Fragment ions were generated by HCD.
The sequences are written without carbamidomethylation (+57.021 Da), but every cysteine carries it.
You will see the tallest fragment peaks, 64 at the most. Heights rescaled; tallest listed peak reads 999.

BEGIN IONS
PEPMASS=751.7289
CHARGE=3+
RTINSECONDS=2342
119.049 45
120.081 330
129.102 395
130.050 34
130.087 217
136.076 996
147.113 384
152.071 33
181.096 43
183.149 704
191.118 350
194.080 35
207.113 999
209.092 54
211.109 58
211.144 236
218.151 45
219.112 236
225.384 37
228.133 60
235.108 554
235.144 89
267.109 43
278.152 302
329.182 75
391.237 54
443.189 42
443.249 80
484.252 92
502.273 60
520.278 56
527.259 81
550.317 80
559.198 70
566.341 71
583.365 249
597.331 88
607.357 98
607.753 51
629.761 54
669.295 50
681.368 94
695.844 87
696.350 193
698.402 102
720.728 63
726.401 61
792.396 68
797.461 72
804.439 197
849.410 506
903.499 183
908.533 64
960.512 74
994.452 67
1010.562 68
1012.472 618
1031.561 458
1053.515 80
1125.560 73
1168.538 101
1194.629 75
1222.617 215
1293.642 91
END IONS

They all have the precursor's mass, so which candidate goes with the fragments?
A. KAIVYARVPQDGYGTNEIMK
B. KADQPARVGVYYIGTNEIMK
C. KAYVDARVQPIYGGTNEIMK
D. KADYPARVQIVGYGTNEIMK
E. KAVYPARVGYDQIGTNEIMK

C fits best.

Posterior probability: 99%
Annotated peaks: 129.102 y1-H2O | 130.087 y1-NH3 | 136.076 immonium Y | 147.113 y1 | 183.149 internal PI-CO | 207.113 internal AY-CO | 211.144 internal PI | 228.133 internal VQ | 235.108 internal AY | 278.152 y2 | 391.237 y3 | 443.249 b8-H2O++ | 502.273 y4-H2O | 520.278 y4 | 792.396 y7 | 804.439 b7 | 849.410 y8 | 903.499 b8 | 994.452 y9-H2O | 1012.472 y9 | 1031.561 b9 | 1125.560 y10 | 1222.617 y11